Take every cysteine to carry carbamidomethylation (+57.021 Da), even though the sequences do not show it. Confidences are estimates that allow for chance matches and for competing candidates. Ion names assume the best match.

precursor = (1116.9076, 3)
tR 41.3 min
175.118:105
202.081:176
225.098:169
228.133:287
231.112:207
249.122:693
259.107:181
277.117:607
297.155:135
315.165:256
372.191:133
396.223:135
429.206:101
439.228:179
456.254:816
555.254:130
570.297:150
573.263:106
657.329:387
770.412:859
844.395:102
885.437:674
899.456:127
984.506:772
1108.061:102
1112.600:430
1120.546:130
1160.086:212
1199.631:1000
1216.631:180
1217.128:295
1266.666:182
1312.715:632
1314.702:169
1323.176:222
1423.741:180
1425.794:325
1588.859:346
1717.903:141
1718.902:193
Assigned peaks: 175.118 [y1 +R] | 456.254 [y4 +PPS] | 570.297 [y5 +N] | 657.329 [y6 +S] | 770.412 [y7 +I] | 885.437 [y8 +D] | 984.506 [y9 +V] | 1112.600 [y10 +K] | 1199.631 [y11 +S] | 1312.715 [y12 +L] | 1425.794 [y13 +L] | 1588.859 [y14 +Y] | 1717.903 [y15 +E] | 1160.086 [y20++] | 1216.631 [y21++ +L] | 1323.176 [y23++ +NV] | 277.117 [b2 +EF] | 439.228 [y4-NH3] | 1108.061 [y19-NH3++] | 259.107 [b2-H2O] | 372.191 [b3-H2O] | 573.263 [b5-H2O] | 899.456 [b8-H2O] | 249.122 [a2] | 202.081 [NS internal] | 228.133 [IN internal] | 297.155 [INS-H2O internal] | 315.165 [INS internal] | 429.206 [NSLN internal] | 1217.128 [y21++ iso1] | 1718.902 [y15 iso1]
Candidate: EFINSLNVLSQEEKEYLLSKVDISNPPSR
Conf.: 99%
Competing matches: none found
PTMs: none | Elemental formula: C148H238N38O50 | Monoisotopic mass: 3347.7249 Da | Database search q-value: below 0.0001 | Organism: Flavobacterium johnsoniae | Residues the ladder does not order: E1-F2, I3-L6, N7-V8, S10-K14, P26-S28

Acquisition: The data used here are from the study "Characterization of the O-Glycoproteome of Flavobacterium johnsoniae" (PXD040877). Material from Flavobacterium johnsoniae UW101 was analysed. Recorded for this sample: strain: UW101; material: soluble fraction; extract: SDS-PAGE gel bands, trypsin digest. Enzyme: trypsin. Recorded on Orbitrap Fusion Lumos.